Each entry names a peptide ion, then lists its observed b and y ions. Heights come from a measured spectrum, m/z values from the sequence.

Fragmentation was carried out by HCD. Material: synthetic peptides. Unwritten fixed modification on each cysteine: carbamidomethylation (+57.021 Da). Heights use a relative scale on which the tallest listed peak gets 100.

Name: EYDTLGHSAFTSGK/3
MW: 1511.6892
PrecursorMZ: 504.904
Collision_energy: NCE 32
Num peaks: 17
147.11 21 y1
204.13 29 y2
291.17 33 y3
293.11 2 b2
392.21 29 y4
417.71 60 y8(2+)
446.22 100 y9(2+)
502.76 73 y10(2+)
539.28 23 y5
553.29 50 y11(2+)
610.32 25 y6
610.80 77 y12(2+)
692.33 6 y13(2+)
697.35 73 y7
834.41 12 y8
891.43 33 y9
1004.52 4 y10

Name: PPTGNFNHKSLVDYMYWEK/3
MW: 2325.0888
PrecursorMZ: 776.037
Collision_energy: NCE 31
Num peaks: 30
147.11 39 y1
195.11 6 b2
276.16 23 y2
296.16 3 b3
433.20 6 b8(2+)
462.23 42 y3
467.22 6 b5
497.25 100 b9(2+)
540.76 42 b10(2+)
597.31 16 b11(2+)
625.30 32 y4
646.84 26 b12(2+)
704.35 23 b13(2+)
728.34 26 b7
731.36 13 y11(2+)
756.34 16 y5
785.89 16 b14(2+)
851.41 29 b15(2+)
865.40 42 b8
919.40 35 y6
932.94 26 b16(2+)
1015.98 10 y16(2+)
1034.43 29 y7
1066.50 6 y17(2+)
1090.50 6 b18(2+)
1115.03 26 y18(2+)
1133.50 29 y8
1246.58 13 y9
1333.61 45 y10
1461.71 6 y11

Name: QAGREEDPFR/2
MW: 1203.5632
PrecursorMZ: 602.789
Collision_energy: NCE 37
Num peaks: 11
175.12 35 y1
200.10 2 b2
322.19 2 y2
413.23 2 b4
419.24 100 y3
534.27 2 y4
542.27 1 b5
663.31 2 y5
671.31 6 b6
786.34 64 b7
792.35 3 y6